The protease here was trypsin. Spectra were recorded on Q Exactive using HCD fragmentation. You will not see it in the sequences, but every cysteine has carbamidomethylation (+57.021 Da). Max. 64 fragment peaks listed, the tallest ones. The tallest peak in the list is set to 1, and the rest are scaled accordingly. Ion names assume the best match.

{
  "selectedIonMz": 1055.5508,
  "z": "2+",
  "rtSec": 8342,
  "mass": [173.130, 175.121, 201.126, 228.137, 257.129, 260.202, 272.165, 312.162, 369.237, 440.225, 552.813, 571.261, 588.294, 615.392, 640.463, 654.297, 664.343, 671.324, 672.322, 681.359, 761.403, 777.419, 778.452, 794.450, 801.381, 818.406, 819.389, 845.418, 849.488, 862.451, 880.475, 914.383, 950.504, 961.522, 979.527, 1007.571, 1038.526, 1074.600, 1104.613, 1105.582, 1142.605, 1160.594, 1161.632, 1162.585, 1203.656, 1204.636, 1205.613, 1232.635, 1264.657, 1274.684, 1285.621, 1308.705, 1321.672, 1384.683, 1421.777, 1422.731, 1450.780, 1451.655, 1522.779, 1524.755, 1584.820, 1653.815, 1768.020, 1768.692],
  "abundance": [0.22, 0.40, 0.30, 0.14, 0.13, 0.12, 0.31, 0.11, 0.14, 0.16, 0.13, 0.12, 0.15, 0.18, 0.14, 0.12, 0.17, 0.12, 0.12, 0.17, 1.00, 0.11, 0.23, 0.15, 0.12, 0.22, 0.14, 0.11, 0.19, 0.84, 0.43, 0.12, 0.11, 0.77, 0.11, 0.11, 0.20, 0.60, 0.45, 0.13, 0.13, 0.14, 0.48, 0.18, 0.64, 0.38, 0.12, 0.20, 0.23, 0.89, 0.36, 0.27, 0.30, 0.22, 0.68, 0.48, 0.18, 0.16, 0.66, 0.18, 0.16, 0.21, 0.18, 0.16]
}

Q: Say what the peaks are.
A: 175.12 y1+; 664.34 y5+; 761.40 y6+; 862.45 y7+; 961.52 y8+; 1074.60 y9+; 1203.66 y10+; 1274.68 y11+; 1421.78 y12+; 1522.78 y13+; 1653.82 y14+; 201.13 b2+; 272.17 b3+; 588.29 b6+; 845.42 y7-NH3+; 818.41 y14-H2O++; 440.23 b5-NH3+; 571.26 b6-NH3+; 671.32 b7-H2O+; 672.32 b7-NH3+; 819.39 b8-NH3+; 173.13 a2+; 228.14 internal NI; 257.13 internal AAN

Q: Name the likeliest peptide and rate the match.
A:
  SIAANMTFAEIVTPFNIDR (near certain)